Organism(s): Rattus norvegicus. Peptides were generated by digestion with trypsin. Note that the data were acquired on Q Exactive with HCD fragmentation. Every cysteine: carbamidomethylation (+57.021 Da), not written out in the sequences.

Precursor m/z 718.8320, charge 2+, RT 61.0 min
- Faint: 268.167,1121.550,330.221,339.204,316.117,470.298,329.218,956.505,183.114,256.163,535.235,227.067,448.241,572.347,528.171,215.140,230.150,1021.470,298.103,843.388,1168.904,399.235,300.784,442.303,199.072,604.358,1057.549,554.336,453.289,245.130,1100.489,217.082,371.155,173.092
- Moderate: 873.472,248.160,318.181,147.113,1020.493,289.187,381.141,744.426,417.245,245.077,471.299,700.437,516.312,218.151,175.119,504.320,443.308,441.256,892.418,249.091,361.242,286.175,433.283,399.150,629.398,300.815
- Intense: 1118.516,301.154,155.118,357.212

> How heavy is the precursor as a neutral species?
Computed: 1435.649 Da. Method: (m/z − 1.00728) × 2.

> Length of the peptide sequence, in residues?
13 residues long.

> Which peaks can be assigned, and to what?
y1 147.113 | y2 218.151 | y3 289.187 | y4 417.245 | y5 516.312 | y6 629.398 | y7 744.426 | y8 873.472 | y9 1020.493 | y10 1121.550 | b2 245.077 | b3 316.117 | y4-H2O 399.235 | y9-CH4SO 956.505 | y10-CH4SO 1057.549 | b2-H2O 227.067 | b3-H2O 298.103 | b4-H2O 399.150 | a2 217.082

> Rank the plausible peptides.
1. EDATM[+15.9949]EDIVQAAK, probability 0.99

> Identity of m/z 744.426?
The ion at m/z 744.426 is y7, corresponding to the last 7 residues (DIVQAAK), charge 1+.

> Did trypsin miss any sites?
Zero missed sites.